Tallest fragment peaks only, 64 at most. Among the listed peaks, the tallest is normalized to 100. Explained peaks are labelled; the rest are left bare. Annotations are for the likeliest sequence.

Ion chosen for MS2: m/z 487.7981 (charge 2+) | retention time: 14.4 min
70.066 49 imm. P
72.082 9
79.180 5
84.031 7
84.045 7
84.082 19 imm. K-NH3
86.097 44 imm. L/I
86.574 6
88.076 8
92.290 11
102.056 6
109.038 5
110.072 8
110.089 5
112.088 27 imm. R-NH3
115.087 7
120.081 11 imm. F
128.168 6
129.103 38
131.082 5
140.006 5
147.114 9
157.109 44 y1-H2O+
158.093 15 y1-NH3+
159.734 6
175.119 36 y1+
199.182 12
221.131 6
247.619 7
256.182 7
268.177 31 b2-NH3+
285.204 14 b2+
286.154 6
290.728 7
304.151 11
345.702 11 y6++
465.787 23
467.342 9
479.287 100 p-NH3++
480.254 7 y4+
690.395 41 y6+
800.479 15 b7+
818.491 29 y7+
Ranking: {"RKPIFTGR": "95%"}
Error: -0.5 ppm | Matched intensity: 67% | Backbone bonds with an ion: 4 of 7 | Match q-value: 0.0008 | Protein's organism: Gibberella zeae

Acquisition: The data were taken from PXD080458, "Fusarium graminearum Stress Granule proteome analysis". Taxon: Fusarium graminearum. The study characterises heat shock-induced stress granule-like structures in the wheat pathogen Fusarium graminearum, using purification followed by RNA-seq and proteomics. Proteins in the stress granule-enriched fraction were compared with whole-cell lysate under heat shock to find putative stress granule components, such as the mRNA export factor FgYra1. Conditions of this sample: extract: stress granule-enriched fraction. The peptides result from digestion with trypsin. MS instrument: Q Exactive.